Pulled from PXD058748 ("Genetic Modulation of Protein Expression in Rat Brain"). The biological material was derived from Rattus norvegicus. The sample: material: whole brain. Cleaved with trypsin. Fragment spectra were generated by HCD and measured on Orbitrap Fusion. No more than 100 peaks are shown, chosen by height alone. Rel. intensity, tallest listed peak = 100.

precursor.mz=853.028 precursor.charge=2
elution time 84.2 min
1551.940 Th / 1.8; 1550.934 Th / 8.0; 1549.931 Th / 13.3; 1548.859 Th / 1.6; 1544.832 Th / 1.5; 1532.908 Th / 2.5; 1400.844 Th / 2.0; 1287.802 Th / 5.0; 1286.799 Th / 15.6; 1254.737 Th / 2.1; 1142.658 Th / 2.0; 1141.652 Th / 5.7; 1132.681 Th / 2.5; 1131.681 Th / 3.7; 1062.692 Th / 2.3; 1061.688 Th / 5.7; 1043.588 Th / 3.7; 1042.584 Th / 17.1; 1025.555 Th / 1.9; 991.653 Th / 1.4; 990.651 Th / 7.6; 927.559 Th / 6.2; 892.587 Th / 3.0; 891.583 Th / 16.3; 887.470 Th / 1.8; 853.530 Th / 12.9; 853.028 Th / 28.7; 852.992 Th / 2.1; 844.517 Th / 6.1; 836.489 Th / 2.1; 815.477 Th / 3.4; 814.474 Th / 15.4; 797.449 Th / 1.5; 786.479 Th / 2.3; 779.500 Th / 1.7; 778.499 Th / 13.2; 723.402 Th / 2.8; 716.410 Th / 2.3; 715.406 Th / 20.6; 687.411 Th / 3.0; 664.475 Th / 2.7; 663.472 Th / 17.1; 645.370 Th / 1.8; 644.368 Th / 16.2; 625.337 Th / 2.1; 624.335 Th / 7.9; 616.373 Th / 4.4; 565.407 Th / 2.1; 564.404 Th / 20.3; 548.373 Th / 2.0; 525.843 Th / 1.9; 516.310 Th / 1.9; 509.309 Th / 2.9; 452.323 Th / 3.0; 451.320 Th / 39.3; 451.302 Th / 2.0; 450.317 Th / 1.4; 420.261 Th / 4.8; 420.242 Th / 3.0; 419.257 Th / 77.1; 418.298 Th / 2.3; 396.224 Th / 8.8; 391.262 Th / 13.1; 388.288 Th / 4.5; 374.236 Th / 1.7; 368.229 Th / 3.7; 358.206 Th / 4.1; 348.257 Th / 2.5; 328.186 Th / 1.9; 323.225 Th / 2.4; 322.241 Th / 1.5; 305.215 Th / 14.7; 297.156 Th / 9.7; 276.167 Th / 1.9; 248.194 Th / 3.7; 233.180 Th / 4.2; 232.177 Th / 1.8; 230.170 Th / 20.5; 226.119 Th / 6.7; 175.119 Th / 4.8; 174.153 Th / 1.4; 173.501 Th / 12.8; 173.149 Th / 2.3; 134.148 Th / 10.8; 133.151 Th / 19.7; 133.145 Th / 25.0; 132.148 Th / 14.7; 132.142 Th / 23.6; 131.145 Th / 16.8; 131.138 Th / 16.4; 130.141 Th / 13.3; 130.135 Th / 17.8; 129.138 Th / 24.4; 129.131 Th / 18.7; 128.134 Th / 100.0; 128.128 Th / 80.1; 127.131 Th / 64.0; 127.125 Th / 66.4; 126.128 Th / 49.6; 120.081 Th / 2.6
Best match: (tmtpro)-NPQAVLDVLK(tmtpro)
Match confidence: 99%
Runners-up: -
Modified residues: a TMTpro tag on the N-terminus and a TMTpro tag on K10
Elemental formula: C65[13C]14H135N15[15N]4O21
Cleavages seen: 9 of 9
Observed mass: 1704.041 Da
Residues the ladder does not order: none
Peaks accounted for:
mz,ion
126.128,tag reporter
127.125,tag reporter
127.131,tag reporter
128.128,tag reporter
128.134,tag reporter
129.131,tag reporter
129.138,tag reporter
130.135,tag reporter
130.141,tag reporter
131.138,tag reporter
131.145,tag reporter
132.142,tag reporter
132.148,tag reporter
133.145,tag reporter
133.151,tag reporter
134.148,tag reporter
226.119,internal PQ
297.156,internal PQA
305.215,tag ion
328.186,internal VLD
391.262,a1
396.224,internal PQAV
419.257,b1
420.261,b1 13C
451.320,y1
452.323,y1 13C
509.309,internal PQAVL
516.310,b2
564.404,y2
565.407,y2 13C
616.373,a3
624.335,internal PQAVLD
625.337,internal PQAVLD 13C
644.368,b3
645.370,b3 13C
663.472,y3
664.475,y3 13C
687.411,a4
715.406,b4
716.410,b4 13C
778.499,y4
779.500,y4 13C
786.479,a5
797.449,b5-NH3
814.474,b5
815.477,b5 13C
844.517,precursor-NH3^2
853.028,precursor^2
853.530,precursor^2 13C
891.583,y5
892.587,y5 13C
927.559,b6
990.651,y6
991.653,y6 13C
1025.555,b7-NH3
1042.584,b7
1043.588,b7 13C
1061.688,y7
1062.692,y7 13C
1141.652,b8
1142.658,b8 13C
1254.737,b9
1286.799,y9
1287.802,y9 13C